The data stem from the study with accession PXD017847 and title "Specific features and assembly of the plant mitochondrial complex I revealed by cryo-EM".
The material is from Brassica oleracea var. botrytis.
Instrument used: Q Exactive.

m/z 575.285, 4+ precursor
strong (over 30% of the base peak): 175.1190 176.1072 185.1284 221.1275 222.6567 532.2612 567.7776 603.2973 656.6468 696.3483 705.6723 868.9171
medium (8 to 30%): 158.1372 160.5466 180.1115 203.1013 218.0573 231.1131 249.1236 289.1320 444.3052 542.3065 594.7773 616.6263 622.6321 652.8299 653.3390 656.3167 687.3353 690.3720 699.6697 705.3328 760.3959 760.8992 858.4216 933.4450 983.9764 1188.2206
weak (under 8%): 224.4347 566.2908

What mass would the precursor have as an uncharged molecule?
First m/z − 1.00728, then × 4: 2297.111 Da.

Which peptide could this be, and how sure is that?
AIFTEGC[+57.0215]KSVAAGMNAMDLRR (0.99)

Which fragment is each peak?
175.12 [y1] | 185.13 [b2] | 218.06 [int. GC[+57.0215]] | 221.13 [int. FT-CO] | 222.66 [y3²⁺] | 231.11 [int. FT-H2O] | 249.12 [int. FT] | 289.13 [int. C[+57.0215]K] | 444.31 [y3] | 532.26 [y9²⁺] | 542.31 [y4-NH3] | 567.78 [y10²⁺] | 594.78 [y11-NH3²⁺] | 603.30 [y11²⁺] | 622.63 [y17³⁺] | 652.83 [y12²⁺] | 653.34 [y12²⁺ M+1] | 656.32 [y18³⁺] | 656.65 [y18³⁺ M+1] | 687.34 [y13-H2O²⁺] | 690.37 [y5] | 696.35 [y13²⁺] | 705.33 [y19³⁺] | 705.67 [y19³⁺ M+1] | 760.40 [y14²⁺] | 760.90 [y14²⁺ M+1] | 858.42 [y7-NH3] | 868.92 [y16²⁺] | 933.45 [y17²⁺] | 983.98 [y18²⁺]

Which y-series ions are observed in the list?
y1, y3, y5, y9, y10, y11, y12, y13, y14, y16, y17, y18 and y19.